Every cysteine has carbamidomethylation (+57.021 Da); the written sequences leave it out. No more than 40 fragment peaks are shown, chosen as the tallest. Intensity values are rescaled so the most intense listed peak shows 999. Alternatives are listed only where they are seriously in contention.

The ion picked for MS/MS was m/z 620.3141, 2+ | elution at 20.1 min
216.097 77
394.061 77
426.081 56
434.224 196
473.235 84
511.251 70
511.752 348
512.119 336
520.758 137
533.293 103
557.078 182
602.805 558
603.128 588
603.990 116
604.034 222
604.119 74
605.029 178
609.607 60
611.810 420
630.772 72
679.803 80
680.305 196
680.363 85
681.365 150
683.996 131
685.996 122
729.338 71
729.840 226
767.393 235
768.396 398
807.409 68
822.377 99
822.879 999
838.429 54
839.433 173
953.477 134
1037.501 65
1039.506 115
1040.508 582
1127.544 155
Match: ISSNASFVTEGK
Estimated confidence: highly likely
Mods: none | Formula: C53H86N14O20 | Theoretical neutral mass: 1238.6143 Da | Precursor error: -0.5 ppm | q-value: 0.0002 | Neutral mass: 1238.614 Da | Peptide ends: one end was not made by the enzyme
Interpreted peaks: 434.224 y4; 473.235 b5; 511.251 y10-H2O²⁺; 533.293 y5; 680.363 y6; 767.393 y7; 838.429 y8; 1039.506 y10

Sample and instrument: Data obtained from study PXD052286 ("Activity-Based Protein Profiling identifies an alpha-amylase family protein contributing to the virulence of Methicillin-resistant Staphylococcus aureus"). The sample under study is from Staphylococcus aureus. Sample conditions: strain: USA300 JE2; material: cells; medium: tryptic soy agar with 100 mM MgCl2; time: 24 h growth; extract: streptavidin enrichment of probe-labelled proteins. Proteolysis was carried out with trypsin. Instrument used: LTQ Orbitrap. Fragmentation used: CID.